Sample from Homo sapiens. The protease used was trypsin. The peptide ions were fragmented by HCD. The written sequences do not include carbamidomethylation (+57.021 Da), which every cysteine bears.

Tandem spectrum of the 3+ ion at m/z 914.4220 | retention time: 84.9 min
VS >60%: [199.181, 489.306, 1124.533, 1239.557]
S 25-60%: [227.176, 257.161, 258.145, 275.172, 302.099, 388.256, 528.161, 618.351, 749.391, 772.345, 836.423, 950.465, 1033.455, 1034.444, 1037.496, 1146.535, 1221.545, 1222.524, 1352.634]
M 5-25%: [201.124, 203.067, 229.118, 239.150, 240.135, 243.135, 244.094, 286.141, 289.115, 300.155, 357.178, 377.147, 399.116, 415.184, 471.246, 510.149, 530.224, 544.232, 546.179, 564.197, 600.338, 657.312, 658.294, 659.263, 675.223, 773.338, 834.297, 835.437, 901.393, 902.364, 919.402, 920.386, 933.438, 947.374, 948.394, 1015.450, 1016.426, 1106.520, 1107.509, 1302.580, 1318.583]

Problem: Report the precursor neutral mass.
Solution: 2740.244 Da, i.e. (m/z − 1.00728) × 3.

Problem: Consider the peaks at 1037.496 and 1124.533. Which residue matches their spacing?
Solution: gap=87.037; residue=serine (S); residue mass=87.032

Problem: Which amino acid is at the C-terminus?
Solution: K = lysine.

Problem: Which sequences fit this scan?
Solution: LLEDGEDFNLGDALDSSNSMQ[Deamidated]TIQK
Confidence in the match: secure

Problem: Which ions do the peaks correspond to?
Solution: y2 = 275.172; y3 = 388.256; y4 = 489.306; y5 = 618.351; y6 = 749.391; y7 = 836.423; y8 = 950.465; y9 = 1037.496; y10 = 1124.533; y11 = 1239.557; y12 = 1352.634; y20^2+ = 1107.509; b2 = 227.176; b4 = 471.246; b6 = 657.312; b7 = 772.345; b8 = 919.402; b9 = 1033.455; b10 = 1146.535; b12 = 1318.583; y2-H2O = 257.161; y2-NH3 = 258.145; y5-H2O = 600.338; y8-NH3 = 933.438; y10-H2O = 1106.520; y11-H2O = 1221.545; y11-NH3 = 1222.524; b8-H2O = 901.393; b9-H2O = 1015.450; b9-NH3 = 1016.426; a2 = 199.181; internal LD-CO = 201.124; internal DS = 203.067; internal LD = 229.118; internal LE = 243.135; internal GDA = 244.094; internal LGD = 286.141; internal SSN = 289.115; internal DAL = 300.155; internal EDG = 302.099; internal LGDA = 357.178; internal DFN = 377.147; internal LEDG = 415.184

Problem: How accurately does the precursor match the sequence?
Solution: Calculation gives m/z 914.4201, hence an error of +2.1 ppm.

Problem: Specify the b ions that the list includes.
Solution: b2, b4, b6, b7, b8, b9, b10 and b12.

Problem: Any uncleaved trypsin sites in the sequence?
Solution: No missed sites.

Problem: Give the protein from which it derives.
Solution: Keratin, type I cytoskeletal 18 (KRT18, P05783), residues 383 to 407.